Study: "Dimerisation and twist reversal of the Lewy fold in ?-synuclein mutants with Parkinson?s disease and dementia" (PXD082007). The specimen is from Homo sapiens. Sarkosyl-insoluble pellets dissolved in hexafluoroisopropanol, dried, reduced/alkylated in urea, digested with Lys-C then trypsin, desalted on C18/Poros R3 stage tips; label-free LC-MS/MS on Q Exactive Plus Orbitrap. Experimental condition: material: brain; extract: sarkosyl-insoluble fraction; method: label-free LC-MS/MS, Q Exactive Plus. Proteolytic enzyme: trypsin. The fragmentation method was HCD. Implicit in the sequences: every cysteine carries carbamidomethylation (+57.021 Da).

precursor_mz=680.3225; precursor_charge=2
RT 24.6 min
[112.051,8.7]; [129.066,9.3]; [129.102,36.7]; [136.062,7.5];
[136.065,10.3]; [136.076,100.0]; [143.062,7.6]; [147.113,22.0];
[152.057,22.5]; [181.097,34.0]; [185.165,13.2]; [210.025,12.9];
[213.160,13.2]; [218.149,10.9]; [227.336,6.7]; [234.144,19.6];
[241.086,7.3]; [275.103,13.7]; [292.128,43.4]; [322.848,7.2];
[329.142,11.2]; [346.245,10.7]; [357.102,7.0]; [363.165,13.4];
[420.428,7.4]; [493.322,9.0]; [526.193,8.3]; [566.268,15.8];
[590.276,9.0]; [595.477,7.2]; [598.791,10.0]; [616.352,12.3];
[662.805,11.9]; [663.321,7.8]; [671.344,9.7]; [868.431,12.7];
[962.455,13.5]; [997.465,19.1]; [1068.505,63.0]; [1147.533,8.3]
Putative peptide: YQAECSQFKAK
Estimated confidence: firm, 99%
Modifications: only the fixed ones
Calculated mass: 1358.6289 Da
Precursor error: +1.1 ppm
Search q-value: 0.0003
What each peak is: 129.102 y1-18, 136.076 imm Y, 147.113 y1, 218.149 y2, 275.103 b2-17, 292.128 b2, 329.142 QAE internal, 346.245 y3, 363.165 b3, 590.276 y10-17^2, 598.791 y10^2, 868.431 y7, 997.465 y8, 1068.505 y9